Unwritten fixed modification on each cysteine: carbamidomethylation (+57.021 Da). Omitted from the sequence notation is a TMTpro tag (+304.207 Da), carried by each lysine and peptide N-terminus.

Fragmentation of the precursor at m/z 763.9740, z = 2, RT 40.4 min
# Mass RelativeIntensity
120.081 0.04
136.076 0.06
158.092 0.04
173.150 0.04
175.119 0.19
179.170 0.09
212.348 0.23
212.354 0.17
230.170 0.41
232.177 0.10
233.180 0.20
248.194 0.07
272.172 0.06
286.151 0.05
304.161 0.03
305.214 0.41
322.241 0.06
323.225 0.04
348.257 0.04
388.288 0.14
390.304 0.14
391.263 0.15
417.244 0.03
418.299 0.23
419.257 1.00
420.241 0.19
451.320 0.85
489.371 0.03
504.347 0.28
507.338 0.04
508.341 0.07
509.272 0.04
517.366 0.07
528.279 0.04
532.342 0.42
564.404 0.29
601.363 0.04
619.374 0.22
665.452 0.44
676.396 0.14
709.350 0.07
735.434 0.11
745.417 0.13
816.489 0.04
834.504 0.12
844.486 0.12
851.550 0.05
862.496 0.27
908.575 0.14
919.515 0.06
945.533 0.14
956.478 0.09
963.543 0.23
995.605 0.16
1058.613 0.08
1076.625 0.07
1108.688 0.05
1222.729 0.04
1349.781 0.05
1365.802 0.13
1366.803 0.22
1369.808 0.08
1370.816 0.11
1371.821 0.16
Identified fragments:
- y1, 451.320
- y2, 564.404
- y3, 665.452
- y5, 851.550
- y6, 908.575
- y7, 995.605
- y8, 1108.688
- b1, 419.257
- b2, 532.342
- b3, 619.374
- b4, 676.396
- b6, 862.496
- b7, 963.543
- b8, 1076.625
- b3-H2O, 601.363
- b5-H2O, 745.417
- b6-H2O, 844.486
- b7-H2O, 945.533
- b8-H2O, 1058.613
- a1, 391.263
- a2, 504.347
- a6, 834.504
- whole tag, 305.214
Suggested sequence: NISGSVTLK
Confidence: near certain
Other contenders: -
PTMs: only the fixed ones; Mass error: +0.6 ppm; Bond coverage: 7 of 8; Stretches of unproven order: S5-V6

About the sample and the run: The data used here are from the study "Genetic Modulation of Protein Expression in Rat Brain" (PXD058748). Material from Rattus norvegicus was analysed. The sample: material: whole brain. Proteins were subjected to digestion with trypsin. Instrument: Orbitrap Fusion, HCD.